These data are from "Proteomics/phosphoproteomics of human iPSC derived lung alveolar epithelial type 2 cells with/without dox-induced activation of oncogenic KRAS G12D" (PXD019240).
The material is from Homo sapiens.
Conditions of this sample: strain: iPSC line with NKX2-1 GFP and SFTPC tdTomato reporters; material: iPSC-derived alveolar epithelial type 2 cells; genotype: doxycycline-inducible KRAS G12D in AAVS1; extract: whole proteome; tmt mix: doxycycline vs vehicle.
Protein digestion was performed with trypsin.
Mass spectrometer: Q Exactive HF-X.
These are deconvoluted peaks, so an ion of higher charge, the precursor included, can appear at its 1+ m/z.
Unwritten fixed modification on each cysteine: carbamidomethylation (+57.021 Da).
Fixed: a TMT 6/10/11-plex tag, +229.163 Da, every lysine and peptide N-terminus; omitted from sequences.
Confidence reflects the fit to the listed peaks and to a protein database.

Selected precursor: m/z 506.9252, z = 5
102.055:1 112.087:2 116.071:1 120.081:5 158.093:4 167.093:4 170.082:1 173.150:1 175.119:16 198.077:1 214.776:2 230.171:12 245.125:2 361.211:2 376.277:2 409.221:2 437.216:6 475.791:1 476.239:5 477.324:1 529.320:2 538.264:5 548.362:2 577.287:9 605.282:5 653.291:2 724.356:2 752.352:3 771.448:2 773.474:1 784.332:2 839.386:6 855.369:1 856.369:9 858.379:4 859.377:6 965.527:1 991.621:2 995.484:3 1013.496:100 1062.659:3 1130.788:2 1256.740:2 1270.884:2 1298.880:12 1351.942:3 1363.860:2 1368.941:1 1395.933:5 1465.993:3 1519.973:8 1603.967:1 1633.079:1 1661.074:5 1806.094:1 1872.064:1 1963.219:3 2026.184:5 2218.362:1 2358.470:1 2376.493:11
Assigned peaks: [(376.277, "y1+"), (477.324, "y2+"), (548.362, "y3+"), (773.474, "y5+"), (1130.788, "b4+"), (1298.880, "b6+"), (1395.933, "b7+"), (1661.074, "b10+"), (1270.884, "a6+"), (1633.079, "a10+"), (230.171, "cleaved tag")]
Match: SVKKPAPPPAPPQATK, good
Precursor mass error: +3.1 ppm; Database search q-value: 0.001; Protein: Zinc finger CCCH domain-containing protein 18 (ZC3H18, Q86VM9); Protein positions: 636-651; Species: Homo sapiens